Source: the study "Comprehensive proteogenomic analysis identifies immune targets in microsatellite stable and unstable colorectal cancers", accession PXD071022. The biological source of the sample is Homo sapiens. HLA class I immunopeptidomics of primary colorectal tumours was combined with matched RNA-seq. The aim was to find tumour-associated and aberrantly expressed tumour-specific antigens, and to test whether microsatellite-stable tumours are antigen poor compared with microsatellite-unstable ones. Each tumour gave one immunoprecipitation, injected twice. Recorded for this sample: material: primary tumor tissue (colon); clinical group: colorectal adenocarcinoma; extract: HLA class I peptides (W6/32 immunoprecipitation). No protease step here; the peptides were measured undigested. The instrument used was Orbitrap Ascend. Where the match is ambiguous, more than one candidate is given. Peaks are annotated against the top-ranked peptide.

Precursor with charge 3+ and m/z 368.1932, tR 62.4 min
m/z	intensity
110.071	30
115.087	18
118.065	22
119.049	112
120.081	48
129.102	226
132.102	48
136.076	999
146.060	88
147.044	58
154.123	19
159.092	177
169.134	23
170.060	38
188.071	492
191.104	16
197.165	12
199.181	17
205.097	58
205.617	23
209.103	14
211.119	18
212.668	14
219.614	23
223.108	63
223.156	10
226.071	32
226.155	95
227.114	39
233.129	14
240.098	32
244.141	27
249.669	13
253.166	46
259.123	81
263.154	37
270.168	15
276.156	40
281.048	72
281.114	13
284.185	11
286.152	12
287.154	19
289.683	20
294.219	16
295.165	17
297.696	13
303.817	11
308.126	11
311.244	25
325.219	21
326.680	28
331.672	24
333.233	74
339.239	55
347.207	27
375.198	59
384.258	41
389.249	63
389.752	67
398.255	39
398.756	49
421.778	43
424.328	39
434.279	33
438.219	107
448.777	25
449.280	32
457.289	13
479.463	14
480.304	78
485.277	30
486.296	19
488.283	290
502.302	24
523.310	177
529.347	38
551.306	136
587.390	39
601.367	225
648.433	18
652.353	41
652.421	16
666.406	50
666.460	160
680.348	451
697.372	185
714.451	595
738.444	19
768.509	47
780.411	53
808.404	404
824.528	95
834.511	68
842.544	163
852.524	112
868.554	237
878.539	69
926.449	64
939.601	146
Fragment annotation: 132.102: y1 +L; 295.165: y2 +Y; 244.141: b2 +SR; 191.104: b3++ +H; 438.219: b4 +G; 219.614: b4++; 551.306: b5 +L; 276.156: b5++; 680.348: b6 +E; 808.404: b7 +Q; 227.114: b2-NH3; 331.672: b6-H2O++; 523.310: a5; 652.353: a6; 780.411: a7; 110.071: immonium H; 136.076: immonium Y
Top candidate: SRHGLEQYL
Certainty: 99%
Monoisotopic mass: 1101.5567 Da | Precursor error: +1.0 ppm | Share of listed intensity explained: 32% | Backbone bonds with an ion: 7 of 8 | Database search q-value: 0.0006 | From protein: Guided entry of tail-anchored proteins factor CAMLG (CAMLG, P49069) | Observed mass: 1101.558 Da | Stretches of unproven order: S1-R2